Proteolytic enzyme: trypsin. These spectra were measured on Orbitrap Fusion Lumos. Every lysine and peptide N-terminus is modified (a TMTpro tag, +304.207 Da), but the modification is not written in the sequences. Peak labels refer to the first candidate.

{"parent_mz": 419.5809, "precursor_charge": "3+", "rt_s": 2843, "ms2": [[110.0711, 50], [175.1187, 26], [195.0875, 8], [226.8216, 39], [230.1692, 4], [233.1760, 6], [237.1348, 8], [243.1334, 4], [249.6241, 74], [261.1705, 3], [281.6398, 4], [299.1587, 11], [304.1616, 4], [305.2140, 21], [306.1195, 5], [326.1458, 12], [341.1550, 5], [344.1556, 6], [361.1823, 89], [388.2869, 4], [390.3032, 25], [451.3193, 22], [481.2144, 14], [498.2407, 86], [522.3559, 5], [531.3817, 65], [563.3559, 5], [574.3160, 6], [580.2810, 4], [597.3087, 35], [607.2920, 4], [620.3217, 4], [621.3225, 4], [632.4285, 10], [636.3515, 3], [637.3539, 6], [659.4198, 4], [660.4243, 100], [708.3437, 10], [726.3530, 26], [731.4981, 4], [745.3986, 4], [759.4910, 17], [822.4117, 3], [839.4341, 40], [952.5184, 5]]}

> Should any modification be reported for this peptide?
No, nothing to report.

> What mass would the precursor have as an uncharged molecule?
1255.721 Da, found by subtracting 1.00728 from the m/z and multiplying the difference by 3.

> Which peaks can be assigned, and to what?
[(175.1187, "y1+ +R"), (304.1616, "y2+ +E"), (361.1823, "y3+ +G"), (498.2407, "y4+ +H"), (249.6241, "y4++"), (597.3087, "y5+ +V"), (299.1587, "y5++"), (726.3530, "y6+ +E"), (839.4341, "y7+ +L"), (531.3817, "b2+ +IL"), (660.4243, "b3+ +E"), (759.4910, "b4+ +V"), (344.1556, "y3-NH3+"), (481.2144, "y4-NH3+"), (580.2810, "y5-NH3+"), (708.3437, "y6-H2O+"), (822.4117, "y7-NH3+"), (390.3032, "a1+"), (632.4285, "a3+"), (731.4981, "a4+"), (195.0875, "HG internal"), (237.1348, "VH internal"), (243.1334, "LE internal"), (110.0711, "imm. H"), (305.2140, "intact tag")]

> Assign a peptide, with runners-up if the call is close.
ILEVHGER
Confidence: 0.99

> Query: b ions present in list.
b2, b3 and b4.

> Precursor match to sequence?
Referenced to the computed m/z of 419.5809, the error is 0.0 ppm.

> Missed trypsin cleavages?
There are none.